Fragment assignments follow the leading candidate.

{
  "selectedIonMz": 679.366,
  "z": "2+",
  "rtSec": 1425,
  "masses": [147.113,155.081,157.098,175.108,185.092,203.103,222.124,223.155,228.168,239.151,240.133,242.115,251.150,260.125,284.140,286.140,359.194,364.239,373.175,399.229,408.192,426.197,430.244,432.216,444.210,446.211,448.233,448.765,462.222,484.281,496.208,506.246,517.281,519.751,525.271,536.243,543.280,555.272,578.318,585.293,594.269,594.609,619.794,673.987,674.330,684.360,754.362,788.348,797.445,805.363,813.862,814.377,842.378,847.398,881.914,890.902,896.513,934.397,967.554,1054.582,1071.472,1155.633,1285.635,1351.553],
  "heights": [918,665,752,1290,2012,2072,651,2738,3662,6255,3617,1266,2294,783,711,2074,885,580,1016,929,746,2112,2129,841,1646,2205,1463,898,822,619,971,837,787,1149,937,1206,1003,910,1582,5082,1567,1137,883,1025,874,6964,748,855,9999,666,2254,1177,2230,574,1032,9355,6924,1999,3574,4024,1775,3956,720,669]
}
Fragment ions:
* 175.11 = a2
* 185.09 = b2-18
* 203.10 = b2
* 242.12 = int. TSA-18
* 260.13 = int. TSA
* 286.14 = b3-18
* 359.19 = int. TSAV
* 373.18 = b4-18
* 399.23 = y6(2+)
* 444.21 = b5-18
* 448.23 = y3
* 448.77 = y7(2+)
* 462.22 = b5
* 484.28 = y8(2+)
* 543.28 = b6-18
* 578.32 = y10(2+)
* 585.29 = y4
* 684.36 = y5
* 797.45 = y6
* 896.51 = y7
* 967.55 = y8
* 1054.58 = y9
* 1155.63 = y10
Suggested sequence: TTTSAVIVHC(cam)LR [near certain, 99%]
Mods: carbamidomethylation on C10
Calculated mass: 1356.7184 Da
Bonds covered: 8 of 11
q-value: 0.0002
Neutral mass: 1356.717 Da
Order taken from the database: C10-R12
Looks chimeric with: QKPGPEDTLHEQC(cam)SPWK (3+), giving y1 147.11, y3 430.24, y4 517.28, y6 805.36, y8 1071.47

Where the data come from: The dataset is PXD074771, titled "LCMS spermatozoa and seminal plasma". The biological source of the sample is Equus caballus. The protease used was trypsin. Recorded with HCD fragmentation (instrument: Q Exactive HF).